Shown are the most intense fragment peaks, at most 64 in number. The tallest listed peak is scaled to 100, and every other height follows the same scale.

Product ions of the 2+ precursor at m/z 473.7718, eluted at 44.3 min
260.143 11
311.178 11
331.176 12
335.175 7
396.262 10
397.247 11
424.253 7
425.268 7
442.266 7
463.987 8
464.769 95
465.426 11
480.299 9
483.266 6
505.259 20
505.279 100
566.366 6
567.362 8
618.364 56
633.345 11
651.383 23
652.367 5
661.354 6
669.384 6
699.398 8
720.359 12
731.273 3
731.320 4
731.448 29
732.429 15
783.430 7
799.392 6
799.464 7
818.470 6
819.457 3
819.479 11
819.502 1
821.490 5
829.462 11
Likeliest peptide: QSLLGIGMK
Probability correct: 99%
Modifications: none
Precursor error: -2.8 ppm
Share of listed intensity explained: 59%
Backbone bonds with an ion: 4 of 8
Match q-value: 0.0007
Source protein: Uncharacterized protein (CHLRE_06g278750v5, A8J1X0)
Species: Chlamydomonas reinhardtii
Fragment annotation: y(2)-H2O 260.143; y(3) 335.175; b(4)-H2O 424.253; b(4) 442.266; prec-H2O²⁺ 464.769; y(5) 505.279; y(6) 618.364; b(7)-H2O 651.383; b(7)-NH3 652.367; y(7) 731.448

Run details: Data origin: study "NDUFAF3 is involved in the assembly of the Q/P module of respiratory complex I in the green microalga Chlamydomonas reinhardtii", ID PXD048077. The sample under study is from Chlamydomonas reinhardtii. Digestion was done with trypsin. Acquired on Q Exactive.